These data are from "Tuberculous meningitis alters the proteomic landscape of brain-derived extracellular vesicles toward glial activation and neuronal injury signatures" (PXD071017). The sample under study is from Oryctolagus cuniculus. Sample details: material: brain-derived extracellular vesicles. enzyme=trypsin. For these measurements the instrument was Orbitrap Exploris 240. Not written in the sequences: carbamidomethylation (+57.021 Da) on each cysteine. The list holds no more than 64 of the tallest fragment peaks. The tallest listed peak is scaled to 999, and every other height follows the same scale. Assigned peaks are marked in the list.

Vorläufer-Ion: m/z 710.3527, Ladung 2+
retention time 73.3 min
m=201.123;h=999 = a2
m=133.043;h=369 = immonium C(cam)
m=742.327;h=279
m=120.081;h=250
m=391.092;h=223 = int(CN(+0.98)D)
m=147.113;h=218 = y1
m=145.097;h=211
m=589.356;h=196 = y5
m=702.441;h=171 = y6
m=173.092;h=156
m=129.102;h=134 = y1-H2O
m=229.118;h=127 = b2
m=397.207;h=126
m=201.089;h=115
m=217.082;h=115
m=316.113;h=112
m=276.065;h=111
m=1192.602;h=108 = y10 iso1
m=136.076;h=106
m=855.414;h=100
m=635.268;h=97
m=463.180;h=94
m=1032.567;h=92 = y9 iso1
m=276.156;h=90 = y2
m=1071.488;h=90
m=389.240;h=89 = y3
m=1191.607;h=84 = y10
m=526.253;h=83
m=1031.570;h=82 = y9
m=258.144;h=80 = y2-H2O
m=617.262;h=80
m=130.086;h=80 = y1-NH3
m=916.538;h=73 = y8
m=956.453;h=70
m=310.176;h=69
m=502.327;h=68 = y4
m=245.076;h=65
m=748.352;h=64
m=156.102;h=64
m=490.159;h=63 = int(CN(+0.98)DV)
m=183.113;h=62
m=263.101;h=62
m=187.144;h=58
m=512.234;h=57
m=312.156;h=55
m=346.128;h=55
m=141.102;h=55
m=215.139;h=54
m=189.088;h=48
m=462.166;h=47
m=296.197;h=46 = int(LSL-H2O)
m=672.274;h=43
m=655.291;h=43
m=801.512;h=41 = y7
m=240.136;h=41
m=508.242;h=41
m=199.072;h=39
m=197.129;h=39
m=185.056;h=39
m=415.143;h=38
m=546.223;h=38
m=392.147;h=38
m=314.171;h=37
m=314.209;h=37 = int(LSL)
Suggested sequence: DICN(+0.98)DVLSLLEK
Confidence: 0.99
Calculated mass: 1418.6963 Da | Protein: Tyrosine 3-monooxygenase/tryptophan 5-monooxygenase activation protein zeta (YWHAZ, G1SDY5) | Protein positions: 92-103 | Residues whose order the peaks leave open: D1-I2